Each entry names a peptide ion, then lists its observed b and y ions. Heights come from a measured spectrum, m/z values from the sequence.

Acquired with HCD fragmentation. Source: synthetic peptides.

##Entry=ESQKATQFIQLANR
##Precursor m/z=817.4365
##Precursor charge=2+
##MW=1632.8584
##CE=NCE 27
         m/z    rel. int.   Annotation
     175.119          110           y1
     217.082           20           b2
     289.162          160           y2
     345.140          130           b3
     360.199          320           y3
     387.193           10         b7^2
     544.273          380           b5
     601.342          440           y5
     645.370          490        y11^2
     709.399          240        y12^2
     714.426          350           y6
     752.915          260        y13^2
     773.379          110           b7
     861.494          490           y7
     920.447           70           b8
     989.553          370           y8
    1033.531          100           b9
    1090.600          880           y9
    1161.637         1000          y10
    1274.674           50          b11
    1289.732          180          y11
    1345.711           20          b12
    1459.754           20          b13

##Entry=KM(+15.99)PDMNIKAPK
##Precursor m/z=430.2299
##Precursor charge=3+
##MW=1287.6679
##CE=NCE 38
         m/z    rel. int.   Annotation
     147.113          500           y1
     244.166         1000           y2
     276.138          173           b2
     315.203          327           y3
     443.298          231           y4
     488.217          269           b4
     507.276           58         y9^2
     556.382          115           y5
     619.258           77           b5
     670.425           58           y6
     733.301           38           b6
     801.465           58           y7
     916.492           77           y8

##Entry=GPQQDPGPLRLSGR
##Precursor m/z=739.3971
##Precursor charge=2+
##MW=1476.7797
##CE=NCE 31
         m/z    rel. int.   Annotation
     175.119           10           y1
     476.788         1000         y9^2
     526.226          130           b5
     952.569          160           y9